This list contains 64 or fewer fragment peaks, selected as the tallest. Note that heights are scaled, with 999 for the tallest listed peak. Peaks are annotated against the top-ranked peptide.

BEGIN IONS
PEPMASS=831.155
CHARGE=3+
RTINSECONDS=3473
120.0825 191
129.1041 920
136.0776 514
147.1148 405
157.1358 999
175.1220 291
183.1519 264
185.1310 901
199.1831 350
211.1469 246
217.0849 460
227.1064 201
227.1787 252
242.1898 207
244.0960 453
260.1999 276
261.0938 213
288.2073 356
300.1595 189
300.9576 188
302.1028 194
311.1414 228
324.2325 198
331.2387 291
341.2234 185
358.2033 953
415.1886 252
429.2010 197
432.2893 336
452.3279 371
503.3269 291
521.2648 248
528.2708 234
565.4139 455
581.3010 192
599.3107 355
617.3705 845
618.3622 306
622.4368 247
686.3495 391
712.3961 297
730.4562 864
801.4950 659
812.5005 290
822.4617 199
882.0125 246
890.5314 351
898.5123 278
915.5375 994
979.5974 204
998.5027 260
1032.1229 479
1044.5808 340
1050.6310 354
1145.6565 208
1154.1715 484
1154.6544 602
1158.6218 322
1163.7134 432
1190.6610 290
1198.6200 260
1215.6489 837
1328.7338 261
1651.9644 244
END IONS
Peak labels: 129.1041 [y(1)-H2O], 147.1148 [y(1)], 157.1358 [a(2)], 183.1519 [int. PI-CO], 185.1310 [b(2)], 199.1831 [int. LI-CO], 211.1469 [int. PI], 227.1787 [int. LI], 242.1898 [y(2)-H2O], 244.0960 [int. NE], 260.1999 [y(2)], 300.1595 [b(3)], 302.1028 [int. N[Deamidated]EG], 324.2325 [int. PIL], 331.2387 [y(3)], 415.1886 [int. N[Deamidated]EGL], 429.2010 [b(4)], 432.2893 [y(4)], 452.3279 [int. LIKP], 503.3269 [y(5)], 581.3010 [b(6)-H2O], 599.3107 [b(6)], 617.3705 [y(6)], 712.3961 [b(7)], 730.4562 [y(7)], 801.4950 [y(8)], 882.0125 [y(17)-NH3^2+], 890.5314 [y(17)^2+], 898.5123 [y(9)-NH3], 915.5375 [y(9)], 1032.1229 [y(20)^2+], 1044.5808 [y(10)], 1050.6310 [b(10)], 1145.6565 [y(22)-NH3^2+], 1154.1715 [y(22)^2+], 1158.6218 [y(11)], 1163.7134 [b(11)], 1198.6200 [y(12)-NH3], 1215.6489 [y(12)], 1328.7338 [y(13)], 1651.9644 [y(16)]
Plausible peptides:
- LAN[Deamidated]EGLIKPILLGNENAINATAIK (0.99)
Bond coverage: 20 of 23 | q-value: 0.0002 | From protein: Phosphate acetyltransferase (pta, A0A9Q3XW24) | Taxon: Leuconostoc gasicomitatum | Measured neutral mass: 2490.443 Da

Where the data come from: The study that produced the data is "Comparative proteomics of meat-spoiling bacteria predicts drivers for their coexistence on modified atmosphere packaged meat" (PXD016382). Conditions of this sample: material: bacterial cells; medium: meat simulation medium; time: exponential growth phase. Digestion: trypsin. The instrument in this experiment was Q Exactive HF-X; ions were fragmented by HCD.